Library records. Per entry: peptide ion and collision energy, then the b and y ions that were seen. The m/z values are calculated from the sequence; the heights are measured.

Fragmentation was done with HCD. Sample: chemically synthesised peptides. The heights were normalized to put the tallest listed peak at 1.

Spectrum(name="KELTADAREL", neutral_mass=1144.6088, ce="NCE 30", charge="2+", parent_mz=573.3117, ms2={132.102: (0.023, "y1"), 258.145: (0.198, "b2"), 261.145: (0.013, "y2"), 371.229: (0.294, "b3"), 388.201: (0.009, "y7++"), 417.246: (0.042, "y3"), 443.243: (0.046, "b8++"), 444.743: (0.012, "y8++"), 472.277: (0.076, "b4"), 488.283: (1.000, "y4"), 507.764: (0.075, "b9++"), 509.264: (0.013, "y9++"), 543.314: (0.051, "b5"), 603.310: (0.236, "y5"), 658.341: (0.223, "b6"), 674.347: (0.342, "y6"), 729.378: (0.011, "b7"), 775.394: (0.679, "y7"), 885.479: (0.007, "b8"), 888.479: (0.893, "y8"), 1017.521: (0.633, "y9")})

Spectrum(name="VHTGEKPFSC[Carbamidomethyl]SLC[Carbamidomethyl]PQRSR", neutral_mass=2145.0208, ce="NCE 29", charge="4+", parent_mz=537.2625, ms2={175.119: (0.041, "y1"), 237.135: (0.366, "b2"), 322.185: (0.031, "y5++"), 338.182: (0.050, "b3"), 458.743: (0.012, "y7++"), 498.903: (0.116, "y12+++"), 502.259: (0.048, "y8++"), 524.246: (0.030, "b5"), 541.601: (0.050, "y13+++"), 582.274: (0.065, "y9++"), 584.615: (0.012, "y14+++"), 603.623: (0.127, "y15+++"), 615.782: (0.008, "b11++"), 625.790: (0.196, "y10++"), 637.305: (1.000, "y16+++"), 652.341: (0.021, "b6"), 682.991: (0.027, "y17+++"), 699.324: (0.095, "y11++"), 747.851: (0.475, "y12++"), 811.898: (0.030, "y13++"), 904.930: (0.016, "y15++"), 955.454: (0.008, "y16++")})

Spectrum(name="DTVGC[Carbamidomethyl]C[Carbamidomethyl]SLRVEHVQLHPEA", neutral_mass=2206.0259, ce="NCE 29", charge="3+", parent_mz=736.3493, ms2={217.082: (0.500, "b2"), 316.150: (0.707, "y3"), 453.209: (0.107, "y4"), 579.799: (0.046, "y10++"), 694.352: (0.082, "y6"), 707.814: (0.212, "b12++"), 757.907: (0.100, "y13++"), 793.420: (0.081, "y7"), 821.377: (0.202, "b14++"), 837.923: (0.136, "y14++"), 877.919: (0.107, "b15++"), 917.938: (0.143, "y15++"), 930.479: (0.057, "y8"), 946.449: (1.000, "y16++"), 995.983: (0.284, "y17++")})

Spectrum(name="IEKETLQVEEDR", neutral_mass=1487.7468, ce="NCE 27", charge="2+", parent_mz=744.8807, ms2={175.119: (0.099, "y1"), 243.134: (0.122, "b2"), 290.146: (0.075, "y2"), 371.229: (0.068, "b3"), 419.188: (0.074, "y3"), 500.271: (0.185, "b4"), 548.231: (0.144, "y4"), 601.319: (0.072, "b5"), 623.817: (1.000, "y10++"), 647.299: (0.175, "y5"), 688.339: (0.272, "y11++"), 714.403: (0.092, "b6"), 775.358: (0.292, "y6"), 842.462: (0.032, "b7"), 888.442: (0.217, "y7"), 941.530: (0.045, "b8"), 989.490: (0.455, "y8"), 1070.573: (0.027, "b9"), 1118.532: (0.460, "y9"), 1199.615: (0.018, "b10"), 1246.627: (0.162, "y10"), 1314.642: (0.030, "b11"), 1375.670: (0.014, "y11")})

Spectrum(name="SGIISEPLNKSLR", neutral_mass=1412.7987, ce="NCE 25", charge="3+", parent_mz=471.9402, ms2={145.061: (0.023, "b2"), 175.119: (0.007, "y1"), 258.145: (0.162, "b3"), 309.190: (0.002, "y5++"), 371.229: (0.020, "b4"), 375.235: (0.012, "y3"), 414.259: (0.272, "y7++"), 458.261: (0.002, "b5"), 478.780: (0.044, "y8++"), 503.330: (0.009, "y4"), 522.296: (0.601, "y9++"), 578.838: (1.000, "y10++"), 617.373: (0.025, "y5"), 635.380: (0.072, "y11++"), 663.891: (0.053, "y12++"), 730.457: (0.011, "y6"), 827.510: (0.109, "y7"), 956.552: (0.011, "y8"), 1043.584: (0.019, "y9")})

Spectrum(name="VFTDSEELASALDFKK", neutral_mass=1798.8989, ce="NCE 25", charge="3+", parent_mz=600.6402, ms2={147.113: (0.007, "y1"), 247.144: (0.134, "b2"), 275.208: (0.008, "y2"), 348.192: (0.015, "b3"), 404.732: (0.013, "y7++"), 422.276: (0.017, "y3"), 440.250: (0.010, "y8++"), 463.219: (0.002, "b4"), 496.792: (0.002, "y9++"), 537.303: (0.019, "y4"), 561.314: (0.004, "y10++"), 625.835: (0.007, "y11++"), 650.387: (0.020, "y5"), 669.351: (0.058, "y12++"), 721.424: (0.019, "y6"), 726.864: (0.105, "y13++"), 777.388: (1.000, "y14++"), 808.336: (0.008, "b7"), 808.456: (0.059, "y7"), 850.923: (0.280, "y15++"), 879.493: (0.044, "y8"), 921.420: (0.004, "b8"), 992.578: (0.018, "y9"), 1121.620: (0.010, "y10"), 1337.695: (0.002, "y12")})

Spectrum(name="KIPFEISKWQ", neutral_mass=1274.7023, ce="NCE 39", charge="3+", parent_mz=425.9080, ms2={147.076: (0.317, "y1"), 242.186: (0.196, "b2"), 333.156: (1.000, "y2"), 339.239: (0.269, "b3"), 461.251: (0.255, "y3"), 486.307: (0.163, "b4"), 548.283: (0.655, "y4"), 615.350: (0.101, "b5"), 661.367: (0.091, "y5")})

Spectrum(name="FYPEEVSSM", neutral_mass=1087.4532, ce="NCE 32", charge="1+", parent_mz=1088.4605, ms2={237.090: (0.346, "y2"), 311.139: (0.554, "b2"), 666.277: (0.322, "b5"), 765.345: (0.178, "b6"), 778.329: (1.000, "y7")})

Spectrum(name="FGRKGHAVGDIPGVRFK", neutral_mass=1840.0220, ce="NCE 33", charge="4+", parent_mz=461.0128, ms2={147.113: (0.185, "y1"), 275.179: (0.010, "y4++"), 294.181: (0.020, "y2"), 342.190: (0.109, "b6++"), 342.514: (0.047, "b10+++"), 352.216: (0.490, "y6++"), 361.198: (0.014, "b3"), 377.709: (0.201, "b7++"), 408.758: (0.014, "y7++"), 427.243: (0.161, "b8++"), 450.282: (0.039, "y3"), 455.754: (0.046, "b9++"), 513.267: (1.000, "b10++"), 544.317: (0.019, "y10++"), 546.315: (0.033, "b5"), 546.318: (0.033, "y15+++"), 549.351: (0.051, "y4"), 569.809: (0.192, "b11++"), 606.372: (0.401, "y5"), 646.847: (0.018, "b13++"), 683.374: (0.040, "b6"), 703.425: (0.494, "y6"), 774.431: (0.020, "b15++"), 988.557: (0.013, "y9"), 1025.528: (0.034, "b10")})

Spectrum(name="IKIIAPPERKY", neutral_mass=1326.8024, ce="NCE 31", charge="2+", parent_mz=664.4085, ms2={182.081: (0.010, "y1"), 242.186: (0.458, "b2"), 310.176: (0.009, "y2"), 355.270: (0.385, "b3"), 395.216: (0.103, "y6++"), 430.735: (0.033, "y7++"), 466.277: (0.056, "y3"), 468.354: (0.062, "b4"), 487.277: (0.011, "y8++"), 539.392: (0.108, "b5"), 543.819: (0.038, "y9++"), 607.866: (0.087, "y10++"), 692.373: (0.074, "y5"), 789.425: (1.000, "y6"), 860.462: (0.554, "y7"), 973.547: (0.468, "y8"), 1086.631: (0.391, "y9")})